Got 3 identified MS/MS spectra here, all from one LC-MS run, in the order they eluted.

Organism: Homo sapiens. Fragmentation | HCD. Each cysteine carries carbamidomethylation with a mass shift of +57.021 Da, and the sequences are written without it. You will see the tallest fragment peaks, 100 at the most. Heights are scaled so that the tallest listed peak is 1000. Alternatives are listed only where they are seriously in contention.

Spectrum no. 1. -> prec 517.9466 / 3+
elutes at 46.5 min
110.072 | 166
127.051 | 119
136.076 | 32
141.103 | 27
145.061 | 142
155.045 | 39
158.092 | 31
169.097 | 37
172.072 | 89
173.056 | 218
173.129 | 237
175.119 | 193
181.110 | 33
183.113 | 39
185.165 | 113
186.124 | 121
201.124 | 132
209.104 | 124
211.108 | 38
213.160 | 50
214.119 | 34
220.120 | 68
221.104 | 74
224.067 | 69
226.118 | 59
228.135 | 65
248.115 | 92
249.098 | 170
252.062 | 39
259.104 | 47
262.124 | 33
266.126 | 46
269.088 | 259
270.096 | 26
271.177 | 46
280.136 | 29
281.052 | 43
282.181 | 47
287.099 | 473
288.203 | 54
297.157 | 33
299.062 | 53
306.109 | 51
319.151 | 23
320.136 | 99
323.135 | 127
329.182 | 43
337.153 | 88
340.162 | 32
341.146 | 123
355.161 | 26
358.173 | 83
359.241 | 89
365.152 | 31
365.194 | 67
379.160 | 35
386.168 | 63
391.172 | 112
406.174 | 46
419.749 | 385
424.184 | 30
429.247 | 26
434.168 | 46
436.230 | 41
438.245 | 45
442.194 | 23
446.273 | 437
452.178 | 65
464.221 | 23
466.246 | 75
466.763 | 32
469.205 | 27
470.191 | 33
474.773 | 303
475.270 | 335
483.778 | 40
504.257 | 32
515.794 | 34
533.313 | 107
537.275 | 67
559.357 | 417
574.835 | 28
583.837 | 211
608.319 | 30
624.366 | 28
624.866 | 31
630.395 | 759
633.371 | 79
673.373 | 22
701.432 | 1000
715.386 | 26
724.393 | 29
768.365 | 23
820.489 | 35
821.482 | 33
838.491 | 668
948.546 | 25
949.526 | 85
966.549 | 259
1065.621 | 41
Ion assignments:
* 110.072 = H immonium
* 145.061 = a2+
* 155.045 = b2-H2O+
* 158.092 = y1-NH3+
* 172.072 = GN internal
* 173.056 = b2+
* 173.129 = VT-CO internal
* 175.119 = y1+
* 181.110 = HA-CO internal
* 183.113 = VT-H2O internal
* 186.124 = NV-CO internal
* 201.124 = VT internal
* 209.104 = HA internal
* 214.119 = NV internal
* 228.135 = VQ internal
* 259.104 = a3+
* 266.126 = QH internal
* 269.088 = b3-H2O+
* 271.177 = y2-NH3+
* 287.099 = b3+
* 288.203 = y2+
* 329.182 = TVQ internal
* 358.173 = a4+
* 359.241 = y3+
* 365.194 = VQH internal
* 386.168 = b4+
* 419.749 = y8++
* 429.247 = y4-NH3+
* 436.230 = VQHA internal
* 446.273 = y4+
* 469.205 = b5-H2O+
* 470.191 = b5-NH3+
* 474.773 = y9-H2O++
* 475.270 = y9-NH3++
* 483.778 = y9++
* 533.313 = y10++
* 559.357 = y5+
* 574.835 = y11-H2O++
* 583.837 = y11++
* 624.366 = y12-H2O++
* 624.866 = y12-H2O++ 13C
* 630.395 = y6+
* 633.371 = y12++
* 701.432 = y7+
* 838.491 = y8+
* 948.546 = y9-H2O+
* 949.526 = y9-NH3+
* 966.549 = y9+
* 1065.621 = y10+
What it could be:
  DGNVTVQHAALSALR (99%)
Mods: none
Calculated monoisotopic mass: 1550.8165 Da
Precursor error: +0.9 ppm
Protein match: Rap1 GTPase-GDP dissociation stimulator 1 (RAP1GDS1, P52306)

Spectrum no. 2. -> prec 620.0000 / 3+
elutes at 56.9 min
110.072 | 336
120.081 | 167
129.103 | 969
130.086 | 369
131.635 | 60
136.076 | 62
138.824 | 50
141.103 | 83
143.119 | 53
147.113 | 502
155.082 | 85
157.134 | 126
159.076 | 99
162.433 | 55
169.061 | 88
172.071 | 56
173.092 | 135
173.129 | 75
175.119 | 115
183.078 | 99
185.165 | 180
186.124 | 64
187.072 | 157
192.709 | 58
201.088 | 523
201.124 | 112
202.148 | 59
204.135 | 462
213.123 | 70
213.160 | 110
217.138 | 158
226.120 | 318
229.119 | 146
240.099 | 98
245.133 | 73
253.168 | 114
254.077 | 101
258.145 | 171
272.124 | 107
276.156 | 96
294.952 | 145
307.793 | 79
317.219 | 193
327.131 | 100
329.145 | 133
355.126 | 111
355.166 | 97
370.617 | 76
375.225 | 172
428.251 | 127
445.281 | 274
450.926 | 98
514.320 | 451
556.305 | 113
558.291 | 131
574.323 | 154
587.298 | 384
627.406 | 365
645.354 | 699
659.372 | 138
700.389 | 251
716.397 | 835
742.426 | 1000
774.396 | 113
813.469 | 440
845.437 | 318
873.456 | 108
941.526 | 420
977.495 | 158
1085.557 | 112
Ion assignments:
* 129.103 = y1-H2O+
* 130.086 = y1-NH3+
* 147.113 = y1+
* 159.076 = DA-CO internal
* 173.092 = AE-CO internal
* 183.078 = AE-H2O internal
* 186.124 = y2-H2O+
* 187.072 = DA internal
* 201.088 = AE internal
* 201.124 = b3++
* 204.135 = y2+
* 217.138 = ML-CO internal
* 229.119 = ID internal
* 245.133 = ML internal
* 253.168 = b2-NH3+
* 272.124 = AEA internal
* 317.219 = y3+
* 329.145 = QAE internal
* 428.251 = y4-NH3+
* 445.281 = y4+
* 514.320 = b4+
* 556.305 = y5-H2O+
* 558.291 = y11++
* 574.323 = y5+
* 627.406 = b5+
* 645.354 = y6+
* 716.397 = y7+
* 742.426 = b6+
* 813.469 = b7+
* 845.437 = y8+
* 941.526 = b8+
What it could be:
  LRMLIDAQAEAAEQLGK isolated at M+1 (90%)
Mods: none
Calculated monoisotopic mass: 1855.9826 Da
Protein match: Rap1 GTPase-GDP dissociation stimulator 1 (RAP1GDS1, P52306)

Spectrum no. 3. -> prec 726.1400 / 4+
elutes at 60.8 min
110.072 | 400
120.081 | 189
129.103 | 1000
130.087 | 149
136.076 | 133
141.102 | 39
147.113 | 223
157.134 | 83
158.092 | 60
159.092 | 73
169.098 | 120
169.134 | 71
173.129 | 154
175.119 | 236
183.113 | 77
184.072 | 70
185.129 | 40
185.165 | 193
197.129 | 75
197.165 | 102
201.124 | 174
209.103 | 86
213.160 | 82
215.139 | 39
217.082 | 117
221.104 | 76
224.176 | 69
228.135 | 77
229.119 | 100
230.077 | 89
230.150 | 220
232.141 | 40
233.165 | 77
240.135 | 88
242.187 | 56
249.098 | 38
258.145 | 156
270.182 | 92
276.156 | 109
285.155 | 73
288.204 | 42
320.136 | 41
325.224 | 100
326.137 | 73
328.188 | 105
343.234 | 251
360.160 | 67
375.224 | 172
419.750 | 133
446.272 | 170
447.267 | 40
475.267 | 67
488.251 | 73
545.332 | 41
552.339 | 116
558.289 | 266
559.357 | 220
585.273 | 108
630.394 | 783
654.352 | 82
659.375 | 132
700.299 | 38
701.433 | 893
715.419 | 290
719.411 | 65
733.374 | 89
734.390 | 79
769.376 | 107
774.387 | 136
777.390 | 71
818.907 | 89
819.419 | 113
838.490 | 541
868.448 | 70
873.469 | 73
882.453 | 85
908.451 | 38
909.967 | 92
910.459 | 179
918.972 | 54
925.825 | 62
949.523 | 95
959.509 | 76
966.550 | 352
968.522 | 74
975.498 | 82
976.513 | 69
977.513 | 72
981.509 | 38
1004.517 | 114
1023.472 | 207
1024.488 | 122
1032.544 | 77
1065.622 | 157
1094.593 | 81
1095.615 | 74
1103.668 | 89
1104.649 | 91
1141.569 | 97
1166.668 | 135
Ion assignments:
* 110.072 = H immonium
* 158.092 = y1-NH3+
* 175.119 = y1+
* 224.176 = b2-H2O+
* 242.187 = b2+
* 288.204 = y2+
* 360.160 = LMD internal
* 419.750 = y8++
* 446.272 = y4+
* 475.267 = y9-NH3++
* 488.251 = b4+
* 559.357 = y5+
* 630.394 = y6+
* 701.433 = y7+
* 733.374 = b12++
* 818.907 = b14++
* 819.419 = b22+++
* 838.490 = y8+
* 868.448 = b15++
* 909.967 = b16-H2O++
* 910.459 = b16-NH3++
* 918.972 = b16++
* 949.523 = y9-NH3+
* 959.509 = b17-H2O++
* 966.550 = y9+
* 968.522 = b8-NH3+
* 1032.544 = b18++
* 1065.622 = y10+
* 1166.668 = y11+
What it could be:
  KLMDLLDRHVEDGNVTVQHAALSALR (99%)
Mods: none
Calculated monoisotopic mass: 2900.5291 Da
Precursor error: +0.6 ppm
Protein match: Rap1 GTPase-GDP dissociation stimulator 1 (RAP1GDS1, P52306)